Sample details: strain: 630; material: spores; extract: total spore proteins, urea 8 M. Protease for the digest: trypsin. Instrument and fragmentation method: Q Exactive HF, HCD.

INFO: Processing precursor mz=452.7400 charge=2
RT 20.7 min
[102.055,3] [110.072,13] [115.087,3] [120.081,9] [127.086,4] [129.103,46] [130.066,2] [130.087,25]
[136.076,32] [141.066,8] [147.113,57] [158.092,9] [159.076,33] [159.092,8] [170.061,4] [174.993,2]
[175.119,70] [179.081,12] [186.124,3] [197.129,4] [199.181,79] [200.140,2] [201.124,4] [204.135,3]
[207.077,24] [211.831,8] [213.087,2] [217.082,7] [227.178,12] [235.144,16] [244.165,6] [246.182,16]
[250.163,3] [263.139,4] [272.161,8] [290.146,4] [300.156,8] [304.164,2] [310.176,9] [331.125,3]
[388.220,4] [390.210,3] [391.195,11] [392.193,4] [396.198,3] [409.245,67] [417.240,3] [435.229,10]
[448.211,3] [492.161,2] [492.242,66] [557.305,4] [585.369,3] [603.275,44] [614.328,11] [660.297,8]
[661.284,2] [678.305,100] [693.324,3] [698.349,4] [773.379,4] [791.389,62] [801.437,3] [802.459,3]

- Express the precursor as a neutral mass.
  Taking the proton mass 1.00728 off the m/z and then multiplying by 2 gives 903.465 Da.

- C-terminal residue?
  It is arginine (R).

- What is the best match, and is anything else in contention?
  ILE[+57.0215]TTDR
How sure: fairly high

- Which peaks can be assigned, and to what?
  - 678.305: y5
- 199.181: a2
- 175.119: y1
- 492.242: y4
- 791.389: y6
- 227.178: b2
- 391.195: y3
- 158.092: y1-17
- 300.156: internal LE[+57.0215]
- 660.297: y5-18
- 272.161: internal LE[+57.0215]-28
- 217.082: internal TD
- 773.379: y6-18
- 290.146: y2
- 396.198: y6(2+)
- 661.284: y5-17

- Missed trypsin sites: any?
  It has none.

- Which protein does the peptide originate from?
  Aminotransferase (CD630_36640, Q181R8), residues 158 to 164.

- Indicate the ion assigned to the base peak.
  The ion observed at m/z 678.305 is y5. It represents the last 5 residues (ETTDR), charge 1+.

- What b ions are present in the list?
  b2.